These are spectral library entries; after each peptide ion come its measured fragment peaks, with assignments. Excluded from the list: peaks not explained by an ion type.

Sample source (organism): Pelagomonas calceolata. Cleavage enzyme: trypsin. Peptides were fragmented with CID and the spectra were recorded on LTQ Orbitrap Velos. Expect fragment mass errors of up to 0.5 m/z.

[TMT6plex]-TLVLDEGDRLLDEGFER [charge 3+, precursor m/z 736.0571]
444.4 9 b2
491.2 6 y4-NH3
508.3 20 y4
509.4 9 y4 M+1
543.4 16 b3
544.3 6 b3 M+1
568.0 45 y9(2+)
619.3 13 y5-H2O
637.3 100 y5
638.3 34 y5 M+1
654.2 49 y11(2+)
656.6 14 b4
657.6 7 b4 M+1
671.4 7 b10(2+)
709.5 29 y12-H2O(2+)
752.3 13 y6
771.5 82 b5
772.5 28 b5 M+1
785.5 87 b12(2+)
850.2 20 b13(2+)
865.4 7 y7
878.5 6 b14(2+)
900.6 12 b6
901.6 8 b6 M+1
952.4 10 b15(2+)
978.6 13 y8
979.6 7 y8 M+1
1016.6 12 b16(2+)
1072.6 14 b8
Confidence in the match: very high

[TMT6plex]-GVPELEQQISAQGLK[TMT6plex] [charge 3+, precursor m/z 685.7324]
376.3 40 y1
377.3 4 y1 M+1
386.3 15 b2
427.9 13 b6(2+)
489.4 16 y2
490.6 4 y2 M+1
491.8 7 b7(2+)
546.5 56 y3
547.4 13 y3 M+1
556.0 62 b8(2+)
601.5 3 y9(2+)
603.4 3 b9-H2O(2+)
612.5 100 b9(2+)
647.1 15 b10-H2O(2+)
656.2 30 b10(2+)
725.5 15 b5
726.5 3 b5 M+1
745.6 11 y5
755.6 3 b12(2+)
784.2 90 b13(2+)
814.5 2 y6-H2O
832.6 30 y6
833.7 8 y6 M+1
840.8 27 b14(2+)
854.6 16 b6
855.7 4 b6 M+1
945.7 3 y7
1110.7 7 b8
1111.9 4 b8 M+1
1223.9 7 b9
1225.0 4 b9 M+1
Confidence in the match: very high